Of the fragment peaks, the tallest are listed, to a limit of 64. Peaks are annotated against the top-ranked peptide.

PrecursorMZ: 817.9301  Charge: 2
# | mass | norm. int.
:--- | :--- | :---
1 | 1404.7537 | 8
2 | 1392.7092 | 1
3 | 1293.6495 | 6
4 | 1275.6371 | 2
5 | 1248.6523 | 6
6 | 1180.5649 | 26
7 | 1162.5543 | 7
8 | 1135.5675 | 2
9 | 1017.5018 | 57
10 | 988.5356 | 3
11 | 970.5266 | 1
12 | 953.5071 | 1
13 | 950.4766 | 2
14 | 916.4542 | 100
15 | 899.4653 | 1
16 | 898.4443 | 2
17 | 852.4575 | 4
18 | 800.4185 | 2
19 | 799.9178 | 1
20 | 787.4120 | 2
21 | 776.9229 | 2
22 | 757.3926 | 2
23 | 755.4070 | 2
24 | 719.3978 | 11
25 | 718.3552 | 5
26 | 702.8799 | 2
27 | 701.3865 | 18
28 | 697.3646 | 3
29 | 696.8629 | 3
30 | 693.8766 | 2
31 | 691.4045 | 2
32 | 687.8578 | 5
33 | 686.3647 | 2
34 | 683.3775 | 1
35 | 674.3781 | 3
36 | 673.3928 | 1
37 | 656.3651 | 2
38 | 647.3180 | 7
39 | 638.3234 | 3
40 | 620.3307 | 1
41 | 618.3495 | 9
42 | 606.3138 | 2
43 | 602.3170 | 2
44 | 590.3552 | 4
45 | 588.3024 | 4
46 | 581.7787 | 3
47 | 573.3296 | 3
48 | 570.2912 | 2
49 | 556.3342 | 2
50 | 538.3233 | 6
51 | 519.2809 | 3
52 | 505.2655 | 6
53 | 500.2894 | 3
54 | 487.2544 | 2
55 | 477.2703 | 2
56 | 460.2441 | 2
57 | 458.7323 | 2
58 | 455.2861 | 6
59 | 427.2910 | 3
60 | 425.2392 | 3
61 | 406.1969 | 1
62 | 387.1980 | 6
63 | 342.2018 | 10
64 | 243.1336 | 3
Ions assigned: 387.1980 y3 +RPD, 647.3180 y5 +M[Oxidation]I, 718.3552 y6 +A, 916.4542 y8 +PT, 458.7323 y8(2+), 1017.5018 y9 +T, 1180.5649 y10 +Y, 1293.6495 y11 +L, 1392.7092 y12 +V, 696.8629 y12(2+), 243.1336 b2 +IE, 342.2018 b3 +V, 455.2861 b4 +L, 618.3495 b5 +Y, 719.3978 b6 +T, 988.5356 b9 +PTA, 1135.5675 b10 +M[Oxidation], 1248.6523 b11 +I, 1404.7537 b12 +R, 702.8799 b12(2+), 755.4070 y7-CH4SO, 852.4575 y8-CH4SO, 898.4443 y8-H2O, 953.5071 y9-CH4SO, 1162.5543 y10-H2O, 581.7787 y10-H2O(2+), 1275.6371 y11-H2O, 638.3234 y11-H2O(2+), 687.8578 y12-H2O(2+), 701.3865 b6-H2O, 970.5266 b9-H2O, 693.8766 b12-H2O(2+), 427.2910 a4, 590.3552 a5, 691.4045 a6, 477.2703 internal VLYT, 505.2655 internal EVLY, 686.3647 internal PTAM[Oxidation]IR, 697.3646 y12(2+) M+1
Matches:
1. IEVLYTPTAM[Oxidation]IRPD: secure
PTMs: oxidation on M10
Elemental formula: C73H119N17O23S
Matched intensity: 86%
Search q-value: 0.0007
Source protein: Cell adhesion molecule 3 (CADM3, Q8N126)
Position in protein: 227-240
Taxon: Homo sapiens
Peptide ends: one end was not made by the enzyme
Residues the ladder does not order: I1-E2, P7-T8, P13-D14

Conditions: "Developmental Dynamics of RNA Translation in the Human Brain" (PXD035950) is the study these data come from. Organism of origin: Homo sapiens. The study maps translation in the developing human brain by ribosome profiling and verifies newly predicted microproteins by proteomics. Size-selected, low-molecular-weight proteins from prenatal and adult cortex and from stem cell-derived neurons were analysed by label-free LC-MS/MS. Recorded for this sample: material: cerebral cortex; time: adult. Protease used: trypsin. Which instrument and fragmentation? LTQ Orbitrap Velos and CID.